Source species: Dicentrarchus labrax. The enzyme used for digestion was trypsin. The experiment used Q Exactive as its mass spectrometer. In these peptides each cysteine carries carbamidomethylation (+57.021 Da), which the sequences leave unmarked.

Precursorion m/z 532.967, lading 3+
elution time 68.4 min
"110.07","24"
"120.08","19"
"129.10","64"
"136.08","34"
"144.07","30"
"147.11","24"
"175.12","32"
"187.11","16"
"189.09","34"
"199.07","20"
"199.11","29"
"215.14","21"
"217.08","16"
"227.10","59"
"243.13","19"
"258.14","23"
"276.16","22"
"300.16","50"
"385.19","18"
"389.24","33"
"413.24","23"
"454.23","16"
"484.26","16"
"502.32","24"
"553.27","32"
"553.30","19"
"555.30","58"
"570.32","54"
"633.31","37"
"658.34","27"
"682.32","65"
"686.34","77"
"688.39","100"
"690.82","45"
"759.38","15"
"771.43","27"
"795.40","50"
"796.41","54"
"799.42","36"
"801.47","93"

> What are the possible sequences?
VKEVNPEIGEILEK, 99%

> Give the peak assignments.
y1-H2O 129.10
y1 147.11
y2-H2O 258.14
y2 276.16
internal EIG 300.16
y3 389.24
internal IGEI 413.24
internal NPEI 454.23
y4 502.32
b5-NH3 553.30
b5 570.32
y6 688.39
b7 796.41
y7 801.47

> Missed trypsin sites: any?
The sequence shows 1: after K2.

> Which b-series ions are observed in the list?
b5 and b7.

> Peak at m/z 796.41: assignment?
Peak m/z 796.41 -> b7: the first 7 residues (VKEVNPE), charge 1+.

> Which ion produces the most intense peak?
The peak at m/z 688.39 is assigned to y6, which represents the last 6 residues (GEILEK), charge 1+.